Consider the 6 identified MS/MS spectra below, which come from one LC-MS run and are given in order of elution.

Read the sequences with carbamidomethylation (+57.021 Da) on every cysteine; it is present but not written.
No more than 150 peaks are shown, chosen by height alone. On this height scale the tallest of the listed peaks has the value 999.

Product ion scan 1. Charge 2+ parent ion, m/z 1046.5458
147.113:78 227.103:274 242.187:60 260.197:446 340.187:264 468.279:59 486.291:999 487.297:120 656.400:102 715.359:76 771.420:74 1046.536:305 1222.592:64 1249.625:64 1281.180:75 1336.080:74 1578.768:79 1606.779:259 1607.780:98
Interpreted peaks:
- 147.113: y1+ +K
- 260.197: y2+ +L
- 486.291: y4+ +PE
- 656.400: y6+ +GI
- 771.420: y7+ +D
- 1249.625: y11+
- 715.359: b7+
- 1222.592: b11+
- 1606.779: b15+
- 242.187: y2-H2O+
- 468.279: y4-H2O+
- 1046.536: prec++
- 227.103: int. PE
- 340.187: int. IPE
- 487.297: y4+ M+1
- 1607.780: b15+ M+1
Likeliest peptide: ALDEGKTKYTDVDGIPELK
Match confidence: good, 90%
Close rivals: none found
Calculated mass: 2091.0736 Da | Precursor error: +1.7 ppm | Share of listed intensity explained: 94% | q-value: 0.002 | Source protein: aspartate transaminase (SAMN04488557_0821, A0A1I7MZB9) | Location: 56-74

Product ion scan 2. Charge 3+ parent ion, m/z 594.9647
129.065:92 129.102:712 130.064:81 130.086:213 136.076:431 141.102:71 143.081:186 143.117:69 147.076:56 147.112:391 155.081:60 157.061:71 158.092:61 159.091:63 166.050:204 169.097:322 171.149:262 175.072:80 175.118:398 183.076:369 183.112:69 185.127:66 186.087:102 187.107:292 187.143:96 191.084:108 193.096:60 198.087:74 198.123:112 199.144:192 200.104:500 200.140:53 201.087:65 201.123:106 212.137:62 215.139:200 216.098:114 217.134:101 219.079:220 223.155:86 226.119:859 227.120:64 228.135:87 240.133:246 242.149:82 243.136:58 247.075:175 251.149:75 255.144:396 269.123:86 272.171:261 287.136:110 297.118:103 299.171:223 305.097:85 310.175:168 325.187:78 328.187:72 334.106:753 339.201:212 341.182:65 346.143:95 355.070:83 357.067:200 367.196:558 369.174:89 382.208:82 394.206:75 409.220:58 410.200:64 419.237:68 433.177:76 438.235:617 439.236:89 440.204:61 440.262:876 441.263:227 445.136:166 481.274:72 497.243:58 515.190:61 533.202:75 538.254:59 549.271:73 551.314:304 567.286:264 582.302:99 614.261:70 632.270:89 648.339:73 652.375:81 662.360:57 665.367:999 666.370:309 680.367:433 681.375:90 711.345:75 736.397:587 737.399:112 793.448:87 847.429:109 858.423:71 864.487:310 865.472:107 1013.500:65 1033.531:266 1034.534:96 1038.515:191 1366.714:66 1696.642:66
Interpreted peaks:
- 147.112: y1+ +K
- 310.175: y2+ +Y
- 367.196: y3+ +G
- 438.235: y4+ +A
- 551.314: y5+ +L
- 665.367: y6+ +N
- 736.397: y7+ +A
- 1038.515: y10+ +SSQ
- 200.104: b2+ +AQ
- 287.136: b3+ +S
- 533.202: b5+ +MD
- 632.270: b6+ +V
- 129.102: y1-H2O+
- 130.086: y1-NH3+
- 147.076: y2-NH3++
- 648.339: y6-NH3+
- 847.429: y8-NH3+
- 183.076: b2-NH3+
- 269.123: b3-H2O+
- 515.190: b5-H2O+
- 614.261: b6-H2O+
- 242.149: int. LAG
- 299.171: int. ANL
- 328.187: int. DVL
- 334.106: int. SMD
- 346.143: int. MDV
- 433.177: int. SMDV
- 136.076: imm(Y)
- 439.236: y4+ M+1
- 666.370: y6+ M+1
- 737.399: y7+ M+1
Likeliest peptide: AQSMDVLSSQANLAGYK
Match confidence: good, 90%
Close rivals: none found
Calculated mass: 1781.8618 Da | Precursor error: +5.9 ppm | Share of listed intensity explained: 43% | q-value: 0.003

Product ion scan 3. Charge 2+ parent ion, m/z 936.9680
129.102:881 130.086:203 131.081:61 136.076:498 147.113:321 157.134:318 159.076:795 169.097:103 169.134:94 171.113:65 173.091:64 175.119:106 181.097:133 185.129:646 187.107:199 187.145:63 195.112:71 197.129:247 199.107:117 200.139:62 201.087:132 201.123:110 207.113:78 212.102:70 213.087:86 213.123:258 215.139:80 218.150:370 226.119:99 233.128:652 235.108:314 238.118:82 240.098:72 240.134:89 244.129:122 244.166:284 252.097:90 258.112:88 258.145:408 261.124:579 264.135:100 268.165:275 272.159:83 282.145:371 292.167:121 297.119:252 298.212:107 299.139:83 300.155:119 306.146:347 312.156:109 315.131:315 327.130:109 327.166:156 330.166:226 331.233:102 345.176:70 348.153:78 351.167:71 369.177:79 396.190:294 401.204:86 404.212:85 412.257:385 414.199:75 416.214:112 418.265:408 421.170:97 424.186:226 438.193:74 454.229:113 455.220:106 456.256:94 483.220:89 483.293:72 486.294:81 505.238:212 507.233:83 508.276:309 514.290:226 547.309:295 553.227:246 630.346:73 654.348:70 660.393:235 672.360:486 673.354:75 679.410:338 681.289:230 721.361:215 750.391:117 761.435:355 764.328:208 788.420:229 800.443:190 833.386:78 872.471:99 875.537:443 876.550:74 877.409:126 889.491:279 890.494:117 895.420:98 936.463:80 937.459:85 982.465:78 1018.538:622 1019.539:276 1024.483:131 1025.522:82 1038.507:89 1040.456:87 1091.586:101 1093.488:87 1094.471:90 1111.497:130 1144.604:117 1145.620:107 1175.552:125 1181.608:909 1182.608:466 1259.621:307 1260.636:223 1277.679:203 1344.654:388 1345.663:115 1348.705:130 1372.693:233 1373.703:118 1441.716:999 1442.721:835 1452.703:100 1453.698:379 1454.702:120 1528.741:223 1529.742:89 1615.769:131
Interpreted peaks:
- 147.113: y1+ +K
- 218.150: y2+ +A
- 331.233: y3+ +L
- 418.265: y4+ +S
- 547.309: y5+ +E
- 660.393: y6+ +L
- 761.435: y7+ +T
- 889.491: y8+ +Q
- 1018.538: y9+ +E
- 1181.608: y10+ +Y
- 1344.654: y11+ +Y
- 1441.716: y12+ +P
- 721.361: y12++
- 1528.741: y13+ +S
- 1615.769: y14+ +S
- 159.076: b2+ +TG
- 258.145: b3+ +V
- 345.176: b4+ +S
- 129.102: y1-H2O+
- 130.086: y1-NH3+
- 200.139: y2-H2O+
- 201.123: y2-NH3+
- 872.471: y8-NH3+
- 240.134: b3-H2O+
- 327.166: b4-H2O+
- 414.199: b5-H2O+
- 1094.471: b10-H2O+
- 131.081: a2+
- 226.119: int. GVS-H2O
- 244.129: int. GVS
- 272.159: int. SLA
- 312.156: int. LES-H2O
- 330.166: int. LES
- 348.153: int. SPY
- 401.204: int. ESLA
- 421.170: int. YEQ
- 424.186: int. PYY
- 553.227: int. PYYE
- 681.289: int. PYYEQ
- 136.076: imm(Y)
- 890.494: y8+ M+1
- 1019.539: y9+ M+1
- 1182.608: y10+ M+1
- 1345.663: y11+ M+1
- 1442.721: y12+ M+1
- 1529.742: y13+ M+1
Likeliest peptide: TGVSSPYYEQTLESLAK
Match confidence: firm, 99%
Close rivals: none found
Calculated mass: 1871.9153 Da | Precursor error: +3.3 ppm | Share of listed intensity explained: 46% | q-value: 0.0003

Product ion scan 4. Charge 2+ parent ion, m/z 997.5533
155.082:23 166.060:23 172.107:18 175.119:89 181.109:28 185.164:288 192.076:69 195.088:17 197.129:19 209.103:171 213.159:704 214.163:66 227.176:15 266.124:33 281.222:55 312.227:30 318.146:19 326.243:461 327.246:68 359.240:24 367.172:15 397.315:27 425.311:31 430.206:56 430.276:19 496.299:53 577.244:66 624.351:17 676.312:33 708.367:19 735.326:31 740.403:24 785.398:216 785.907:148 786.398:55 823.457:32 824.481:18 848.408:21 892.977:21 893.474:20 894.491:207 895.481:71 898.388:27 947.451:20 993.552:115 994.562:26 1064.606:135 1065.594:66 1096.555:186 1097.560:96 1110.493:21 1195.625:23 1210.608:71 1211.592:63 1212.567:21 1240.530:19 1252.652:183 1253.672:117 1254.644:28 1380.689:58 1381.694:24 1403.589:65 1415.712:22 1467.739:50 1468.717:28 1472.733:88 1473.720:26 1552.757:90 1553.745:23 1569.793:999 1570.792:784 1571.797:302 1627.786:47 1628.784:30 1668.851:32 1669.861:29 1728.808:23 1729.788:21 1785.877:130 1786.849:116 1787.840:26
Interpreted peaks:
- 175.119: y1+ +R
- 359.240: y3+ +AL
- 496.299: y4+ +H
- 624.351: y5+ +Q
- 823.457: y7+ +QA
- 894.491: y8+ +A
- 993.552: y9+ +V
- 1064.606: y10+ +A
- 1195.625: y11+ +M
- 1252.652: y12+ +G
- 1415.712: y13+ +Y
- 708.367: y13++
- 1472.733: y14+ +G
- 1569.793: y15+ +P
- 785.398: y15++
- 1668.851: y16+ +V
- 213.159: b2+ +VI
- 326.243: b3+ +I
- 425.311: b4+ +V
- 1552.757: y15-NH3+
- 185.164: a2+
- 397.315: a4+
- 155.082: int. PG
- 181.109: int. HA-CO
- 197.129: int. VP
- 209.103: int. HA
- 227.176: int. II
- 266.124: int. QH
- 318.146: int. PGY
- 577.244: int. PGYGMA
- 214.163: b2+ M+1
- 327.246: b3+ M+1
- 994.562: y9+ M+1
- 1570.792: y15+ M+1
- 1571.797: y15+ M+2
- 1669.861: y16+ M+1
Likeliest peptide: VIIVPGYGMAVAQAQHALR
Match confidence: firm, 99%
Close rivals: none found
Calculated mass: 1993.0931 Da | Precursor error: -0.5 ppm | Share of listed intensity explained: 72% | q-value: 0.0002

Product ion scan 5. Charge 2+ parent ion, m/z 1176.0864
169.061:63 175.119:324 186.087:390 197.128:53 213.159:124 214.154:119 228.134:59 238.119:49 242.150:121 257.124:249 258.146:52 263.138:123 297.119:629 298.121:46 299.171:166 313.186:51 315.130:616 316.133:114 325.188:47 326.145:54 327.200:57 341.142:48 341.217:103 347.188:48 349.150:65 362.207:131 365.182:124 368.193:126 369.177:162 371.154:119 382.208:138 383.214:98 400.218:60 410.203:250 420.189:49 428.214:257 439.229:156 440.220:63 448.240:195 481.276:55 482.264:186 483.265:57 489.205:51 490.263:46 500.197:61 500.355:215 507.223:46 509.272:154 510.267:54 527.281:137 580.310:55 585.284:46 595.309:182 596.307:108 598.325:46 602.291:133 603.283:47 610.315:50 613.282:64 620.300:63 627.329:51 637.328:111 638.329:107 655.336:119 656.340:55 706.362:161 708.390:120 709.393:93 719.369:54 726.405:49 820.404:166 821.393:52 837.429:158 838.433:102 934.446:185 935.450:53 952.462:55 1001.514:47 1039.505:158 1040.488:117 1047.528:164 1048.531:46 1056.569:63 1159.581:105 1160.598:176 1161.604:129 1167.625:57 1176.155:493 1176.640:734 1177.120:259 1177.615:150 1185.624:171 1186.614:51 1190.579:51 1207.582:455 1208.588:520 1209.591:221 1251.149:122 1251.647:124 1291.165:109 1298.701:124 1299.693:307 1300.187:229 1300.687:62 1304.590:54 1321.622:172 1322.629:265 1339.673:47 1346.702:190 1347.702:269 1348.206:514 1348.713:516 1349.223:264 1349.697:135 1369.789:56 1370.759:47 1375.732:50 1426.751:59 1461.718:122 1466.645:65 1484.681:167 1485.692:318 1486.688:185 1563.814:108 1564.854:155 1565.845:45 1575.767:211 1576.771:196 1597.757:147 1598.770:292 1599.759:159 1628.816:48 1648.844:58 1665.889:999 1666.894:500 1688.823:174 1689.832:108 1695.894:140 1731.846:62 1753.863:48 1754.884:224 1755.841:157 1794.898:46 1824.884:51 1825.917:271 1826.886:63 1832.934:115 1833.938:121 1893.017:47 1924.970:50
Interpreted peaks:
- 347.188: y3+ +AEK
- 448.240: y4+ +T
- 595.309: y5+ +F
- 708.390: y6+ +L
- 837.429: y7+ +E
- 952.462: y8+ +D
- 1039.505: y9+ +S
- 1207.582: y11+ +PA
- 1321.622: y12+ +N
- 1484.681: y13+ +Y
- 1597.757: y14+ +I
- 1753.863: y16+ +GV
- 1824.884: y17+ +A
- 315.130: b3+ +EGQ
- 428.214: b4+ +L
- 527.281: b5+ +V
- 598.325: b6+ +A
- 655.336: b7+ +G
- 258.146: y2-H2O+
- 820.404: y7-NH3+
- 934.446: y8-H2O+
- 1304.590: y12-NH3+
- 169.061: b2-H2O+
- 297.119: b3-H2O+
- 410.203: b4-H2O+
- 509.272: b5-H2O+
- 580.310: b6-H2O+
- 637.328: b7-H2O+
- 400.218: a4+
- 228.134: int. VAG
- 299.171: int. GQL
- 327.200: int. VAGV
- 341.217: int. QLV
- 362.207: int. LFT
- 371.154: int. PASD
- 490.263: int. VIYN
- 500.197: int. PASDE
- 613.282: int. PASDEL
- 298.121: b3-H2O+ M+1
- 316.133: b3+ M+1
- 596.307: y5+ M+1
- 656.340: b7+ M+1
- 709.393: y6+ M+1
- 838.433: y7+ M+1
- 935.450: y8-H2O+ M+1
- 1208.588: y11+ M+1
- 1209.591: y11+ M+2
- 1322.629: y12+ M+1
Likeliest peptide: EGQLVAGVIYNPASDELFTAEK
Match confidence: good, 90%
Close rivals: none found
Calculated mass: 2350.1693 Da | Precursor error: -4.7 ppm | Share of listed intensity explained: 32% | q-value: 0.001 | Source protein: Inositol-1-monophosphatase (SAMN04488557_0842, A0A1I7MZC6) | Location: 111-132

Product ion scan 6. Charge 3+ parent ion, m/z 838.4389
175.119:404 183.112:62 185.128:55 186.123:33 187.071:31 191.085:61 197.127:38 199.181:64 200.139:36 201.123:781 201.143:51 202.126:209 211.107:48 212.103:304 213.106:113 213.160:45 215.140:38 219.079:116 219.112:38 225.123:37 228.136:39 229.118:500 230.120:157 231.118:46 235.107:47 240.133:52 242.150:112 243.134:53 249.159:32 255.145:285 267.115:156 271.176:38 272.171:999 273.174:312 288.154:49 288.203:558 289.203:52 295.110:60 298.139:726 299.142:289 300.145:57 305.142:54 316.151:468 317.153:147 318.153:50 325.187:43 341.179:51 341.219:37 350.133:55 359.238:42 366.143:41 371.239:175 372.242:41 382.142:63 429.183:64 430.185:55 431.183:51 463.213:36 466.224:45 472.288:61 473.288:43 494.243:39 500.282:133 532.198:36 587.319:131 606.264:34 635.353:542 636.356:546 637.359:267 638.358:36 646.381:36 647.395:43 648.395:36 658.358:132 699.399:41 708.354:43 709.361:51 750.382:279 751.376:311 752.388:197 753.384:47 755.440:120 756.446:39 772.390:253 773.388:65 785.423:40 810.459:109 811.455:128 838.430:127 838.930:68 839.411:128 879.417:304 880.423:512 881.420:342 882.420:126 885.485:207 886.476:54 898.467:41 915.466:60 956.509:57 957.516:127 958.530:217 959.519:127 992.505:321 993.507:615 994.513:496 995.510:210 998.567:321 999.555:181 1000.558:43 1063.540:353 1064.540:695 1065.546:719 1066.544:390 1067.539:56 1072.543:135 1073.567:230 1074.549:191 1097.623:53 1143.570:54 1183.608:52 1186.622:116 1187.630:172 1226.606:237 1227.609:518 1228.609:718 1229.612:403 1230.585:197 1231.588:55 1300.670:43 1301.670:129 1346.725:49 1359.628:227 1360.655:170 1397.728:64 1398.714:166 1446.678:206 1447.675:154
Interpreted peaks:
- 175.119: y1+ +R
- 288.203: y2+ +I
- 500.282: y4+ +PD
- 587.319: y5+ +S
- 658.358: y6+ +A
- 772.390: y7+ +N
- 885.485: y8+ +L
- 998.567: y9+ +L
- 1097.623: y10+ +V
- 1397.728: y12+ +NW
- 242.150: b2+ +LQ
- 699.399: b7+
- 1230.585: b13+
- 271.176: y2-NH3+
- 225.123: b2-NH3+
- 289.203: y2+ M+1
- 773.388: y7+ M+1
- 1231.588: b13+ M+1
Likeliest peptide: LQSSLAVSADGSNWVLLNASPDIR
Match confidence: good, 90%
Close rivals: none found
Calculated mass: 2512.2922 Da | Precursor error: +1.1 ppm | Share of listed intensity explained: 12% | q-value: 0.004 | Source protein: Coenzyme PQQ synthesis protein B (pqqB, A0A1I7NW01) | Location: 38-61
Probably co-isolated: DLSMYALEDYTVPR [z=2] - b2+ 229.118, y2+ 272.171, b3+ 316.151, y3+ 371.239, y4+ 472.288, y5+ 635.353, y6+ 750.382, y7+ 879.417, y8+ 992.505, y9+ 1063.540, y10+ 1226.606

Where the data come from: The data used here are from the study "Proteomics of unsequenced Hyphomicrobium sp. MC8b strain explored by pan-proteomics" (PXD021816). The sample comes from Hyphomicrobium sp. MC8b. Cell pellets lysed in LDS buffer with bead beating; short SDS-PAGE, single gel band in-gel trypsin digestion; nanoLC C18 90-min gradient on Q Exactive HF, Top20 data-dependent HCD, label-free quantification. Conditions of this sample: strain: MC8b; material: cells; medium: mineral minimal medium; time: exponential phase; genome: PRJEB40967. Enzyme used for proteolysis: trypsin. Which instrument? Q Exactive HF.